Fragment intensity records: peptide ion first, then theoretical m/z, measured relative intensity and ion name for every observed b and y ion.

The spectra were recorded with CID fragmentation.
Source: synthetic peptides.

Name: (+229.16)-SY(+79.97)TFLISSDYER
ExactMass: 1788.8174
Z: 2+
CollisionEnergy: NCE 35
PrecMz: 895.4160
Mz: [1034.52, 737.32, 756.32, 467.22, 1323.61, 921.43, 869.40, 808.35, 982.48, 1615.71, 669.28, 1129.55, 582.25, 615.80, 661.28, 1230.60, 560.23, 1486.67, 1473.63, 565.28, 304.16, 317.20, 1208.58, 491.75, 1121.55, 435.20]
relInt: [1000, 950, 940, 820, 760, 740, 570, 460, 240, 240, 210, 180, 140, 140, 140, 130, 90, 80, 70, 60, 50, 40, 40, 30, 30, 20]
ion: ["b6", "y11²⁺", "y6", "y3", "b9", "b5", "y7", "b4", "y8", "b11", "y5", "y9", "y4", "y10²⁺", "b3", "y10", "b2", "b10", "y11", "y9²⁺", "y2", "b1", "b8", "y8²⁺", "b7", "y7²⁺"]

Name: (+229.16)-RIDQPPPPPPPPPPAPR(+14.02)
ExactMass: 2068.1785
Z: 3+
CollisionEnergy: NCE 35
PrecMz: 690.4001
Mz: [614.38, 517.30, 565.83, 939.54, 842.49, 615.85, 468.78, 518.80, 567.33, 664.38, 745.44, 742.44, 470.27, 941.03, 1036.59, 421.75, 648.38, 662.88, 373.22, 1033.60, 551.33, 420.25, 324.70, 839.49, 936.55, 307.69, 728.41, 892.51, 1130.65, 1133.65, 276.17, 454.28, 711.41, 371.72, 386.27, 759.94, 1227.70, 286.19, 499.36, 808.46, 856.99, 1230.70, 357.22]
relInt: [1000, 930, 790, 520, 500, 460, 420, 390, 390, 370, 350, 330, 310, 270, 250, 240, 220, 190, 170, 140, 120, 110, 100, 100, 100, 90, 80, 80, 80, 80, 50, 50, 50, 40, 30, 30, 30, 20, 20, 20, 20, 20, 10]
ion: ["b3", "b7²⁺", "b8²⁺", "y9", "y8", "y12²⁺", "b6²⁺", "y10²⁺", "y11²⁺", "y13²⁺", "y7", "b4", "y9²⁺", "b16²⁺", "y10", "y8²⁺", "y6", "b10²⁺", "y7²⁺", "b7", "y5", "b5²⁺", "y6²⁺", "b5", "b6", "b3²⁺", "y14²⁺", "b15²⁺", "b8", "y11", "y5²⁺", "y4", "b11²⁺", "b4²⁺", "b1", "b12²⁺", "b9", "y2", "b2", "b13²⁺", "b14²⁺", "y12", "y3"]

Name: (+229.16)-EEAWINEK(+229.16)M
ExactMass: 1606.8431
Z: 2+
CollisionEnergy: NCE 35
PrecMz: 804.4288
Mz: [729.90, 750.40, 488.26, 745.37, 1049.57, 1120.60, 559.29, 863.49, 507.32, 858.46, 1101.54, 1249.64, 359.21, 972.50, 636.36, 560.80]
relInt: [1000, 640, 560, 550, 500, 500, 480, 480, 400, 390, 370, 260, 240, 210, 150, 80]
ion: ["b8²⁺", "y4", "b2", "b4", "y6", "y7", "b3", "y5", "y2", "b5", "b7", "y8", "b1", "b6", "y3", "y7²⁺"]

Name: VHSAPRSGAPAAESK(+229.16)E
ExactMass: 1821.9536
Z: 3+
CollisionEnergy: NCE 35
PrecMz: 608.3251
Mz: [793.92, 750.40, 237.13, 551.79, 592.35, 714.89, 480.76, 721.39, 863.45, 505.32, 516.28, 792.41, 659.83, 324.17, 432.24, 588.31, 616.31, 838.46, 395.20, 544.79]
relInt: [1000, 210, 120, 120, 120, 120, 90, 70, 70, 60, 60, 40, 30, 20, 20, 20, 20, 20, 10, 10]
ion: ["y14²⁺", "y13²⁺", "b2", "b12²⁺", "y3", "y12²⁺", "y7²⁺", "y4", "b9", "y2", "y8²⁺", "b8", "b14²⁺", "b3", "y6²⁺", "y10²⁺", "b13²⁺", "b15²⁺", "b4", "y9²⁺"]

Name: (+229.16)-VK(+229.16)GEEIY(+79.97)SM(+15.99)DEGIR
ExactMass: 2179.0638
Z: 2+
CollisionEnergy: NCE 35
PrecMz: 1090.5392
Mz: [474.27, 872.56, 1001.60, 1706.81, 686.50, 926.42, 345.22, 1494.58, 1114.69, 1066.39, 1835.85, 1003.48, 1179.48, 823.36, 918.43, 743.52, 1357.72, 1851.84, 946.94, 1892.88, 853.91, 329.24, 589.29, 1308.52, 1437.56, 654.76, 719.28, 736.33, 412.18, 590.24, 679.36, 1444.75, 1591.78]
relInt: [1000, 590, 590, 540, 400, 400, 370, 360, 320, 270, 270, 250, 200, 160, 140, 110, 110, 110, 100, 80, 60, 40, 40, 40, 40, 30, 30, 30, 20, 20, 20, 10, 10]
ion: ["y4", "b4", "b5", "b10", "b2", "y13²⁺", "y3", "y12", "b6", "y8", "b11", "b13²⁺", "y9", "y7", "b11²⁺", "b3", "b7", "y13", "b12²⁺", "b12", "b10²⁺", "b1", "y5", "y10", "y11", "y10²⁺", "y11²⁺", "y6", "y7²⁺", "y9²⁺", "b7²⁺", "b8", "b9"]